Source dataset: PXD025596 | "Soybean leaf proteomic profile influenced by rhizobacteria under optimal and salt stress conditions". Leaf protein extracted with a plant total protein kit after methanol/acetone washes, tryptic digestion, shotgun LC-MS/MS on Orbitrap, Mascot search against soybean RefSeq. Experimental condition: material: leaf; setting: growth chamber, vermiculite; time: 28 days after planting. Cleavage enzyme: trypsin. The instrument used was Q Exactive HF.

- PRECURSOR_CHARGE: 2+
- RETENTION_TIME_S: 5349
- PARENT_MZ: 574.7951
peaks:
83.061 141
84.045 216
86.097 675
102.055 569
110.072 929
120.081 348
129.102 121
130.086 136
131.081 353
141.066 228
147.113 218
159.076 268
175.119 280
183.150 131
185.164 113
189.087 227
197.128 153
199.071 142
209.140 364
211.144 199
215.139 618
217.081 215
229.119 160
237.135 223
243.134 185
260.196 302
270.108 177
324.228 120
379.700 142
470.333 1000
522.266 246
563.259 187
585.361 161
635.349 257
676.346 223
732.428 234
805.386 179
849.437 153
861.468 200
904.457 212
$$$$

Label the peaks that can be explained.
y1+ +K: 147.113
y2+ +L: 260.196
y4+ +PL: 470.333
y5+ +D: 585.361
y6+ +F: 732.428
y7+ +E: 861.468
b2+ +AS: 159.076
y1-H2O+: 129.102
y1-NH3+: 130.086
b2-H2O+: 141.066
b3-H2O+: 270.108
a2+: 131.081
PLL internal: 324.228
imm. E-H2O: 84.045
imm. L/I: 86.097
imm. E: 102.055
imm. F: 120.081

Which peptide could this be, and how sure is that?
ASEEFDPLLK
Confidence: 99%
Apparently also in the isolation window: EIVELC(cam)LDR/2 at m/z 573.79, with y1+ 175.119, b2+ 243.134, y4+ 563.259, y5+ 676.346, y6+ 805.386, y7+ 904.457